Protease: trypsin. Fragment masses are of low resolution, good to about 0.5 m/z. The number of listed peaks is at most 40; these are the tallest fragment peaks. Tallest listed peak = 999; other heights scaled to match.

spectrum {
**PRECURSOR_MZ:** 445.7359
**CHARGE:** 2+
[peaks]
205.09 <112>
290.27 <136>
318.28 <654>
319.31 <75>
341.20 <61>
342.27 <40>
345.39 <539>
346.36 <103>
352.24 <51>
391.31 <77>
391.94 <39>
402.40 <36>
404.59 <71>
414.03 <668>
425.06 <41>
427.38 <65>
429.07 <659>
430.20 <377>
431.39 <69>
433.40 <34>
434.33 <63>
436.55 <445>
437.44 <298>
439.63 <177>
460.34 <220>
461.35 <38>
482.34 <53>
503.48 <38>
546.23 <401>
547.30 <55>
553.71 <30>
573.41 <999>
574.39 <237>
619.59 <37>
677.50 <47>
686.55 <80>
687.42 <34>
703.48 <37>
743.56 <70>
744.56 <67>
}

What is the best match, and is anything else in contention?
{"M[Oxidation]GILDPTK": "99%"}

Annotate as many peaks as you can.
{"205.09": "b2", "290.27": "a3", "318.28": "b3", "345.39": "y3", "431.39": "b4", "436.55": "p-H2O++", "460.34": "y4", "461.35": "y4 iso1", "546.23": "b5", "547.30": "b5 iso1", "573.41": "y5", "574.39": "y5 iso1", "686.55": "y6", "687.42": "y6 iso1", "743.56": "y7"}

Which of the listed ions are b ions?
b2, b3, b4 and b5.

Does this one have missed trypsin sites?
Missed sites: 0.